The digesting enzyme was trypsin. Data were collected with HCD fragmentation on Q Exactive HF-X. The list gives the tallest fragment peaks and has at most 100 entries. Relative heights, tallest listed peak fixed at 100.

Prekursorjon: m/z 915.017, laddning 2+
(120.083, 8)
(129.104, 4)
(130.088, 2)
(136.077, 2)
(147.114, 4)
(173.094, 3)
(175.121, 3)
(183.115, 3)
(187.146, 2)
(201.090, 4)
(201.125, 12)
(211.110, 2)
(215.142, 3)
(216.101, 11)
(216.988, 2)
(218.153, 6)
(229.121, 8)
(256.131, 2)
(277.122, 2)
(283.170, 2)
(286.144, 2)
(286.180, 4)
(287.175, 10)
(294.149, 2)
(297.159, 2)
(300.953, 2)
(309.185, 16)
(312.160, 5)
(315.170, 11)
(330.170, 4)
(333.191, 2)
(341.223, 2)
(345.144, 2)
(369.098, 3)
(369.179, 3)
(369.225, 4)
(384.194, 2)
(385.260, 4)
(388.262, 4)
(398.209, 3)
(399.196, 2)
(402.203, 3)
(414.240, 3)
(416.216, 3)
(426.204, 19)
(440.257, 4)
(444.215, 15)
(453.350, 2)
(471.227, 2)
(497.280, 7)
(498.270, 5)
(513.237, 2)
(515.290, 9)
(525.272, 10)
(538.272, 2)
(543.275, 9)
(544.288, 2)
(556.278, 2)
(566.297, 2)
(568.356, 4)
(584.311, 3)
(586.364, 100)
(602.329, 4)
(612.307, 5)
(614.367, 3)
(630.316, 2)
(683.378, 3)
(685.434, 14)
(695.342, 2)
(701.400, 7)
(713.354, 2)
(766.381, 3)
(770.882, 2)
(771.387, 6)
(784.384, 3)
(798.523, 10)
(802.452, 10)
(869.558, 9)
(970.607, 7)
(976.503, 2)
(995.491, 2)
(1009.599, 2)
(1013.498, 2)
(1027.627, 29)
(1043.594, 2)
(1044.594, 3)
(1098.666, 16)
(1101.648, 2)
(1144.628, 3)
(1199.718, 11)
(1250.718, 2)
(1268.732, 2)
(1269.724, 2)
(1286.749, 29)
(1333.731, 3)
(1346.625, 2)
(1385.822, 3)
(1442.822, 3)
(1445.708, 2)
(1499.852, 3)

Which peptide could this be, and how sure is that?
  EVTGGVSTAGTALVPTGLAK	99%

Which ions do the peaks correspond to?
586.364: y6, 1286.749: y14, 1027.627: y11, 426.204: b5-H2O, 1098.666: y12, 444.215: b5, 685.434: y7, 201.125: a2, 216.101: internal-TGG, 1199.718: y13, 315.170: internal-VTGG, 525.272: b6-H2O, 798.523: y8, 869.558: y9, 229.121: b2, 970.607: y10, 218.153: y2, 612.307: b7-H2O, 312.160: b3-H2O, 440.257: internal-PTGLA, 129.104: y1-H2O, 388.262: y4, 568.356: y6-H2O, 286.180: internal-TAL, 330.170: b3, 147.114: y1, 1385.822: y15, 173.094: internal-TA, 416.216: a5, 369.179: b4-H2O, 1499.852: y17, 713.354: b8-H2O, 1013.498: b12-H2O, 630.316: b7, 1269.724: y14-NH3, 1268.732: y14-H2O, 211.110: b2-H2O, 256.131: internal-PTG, 130.088: y1-NH3

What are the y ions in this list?
y1, y2, y4, y6, y7, y8, y9, y10, y11, y12, y13, y14, y15 and y17.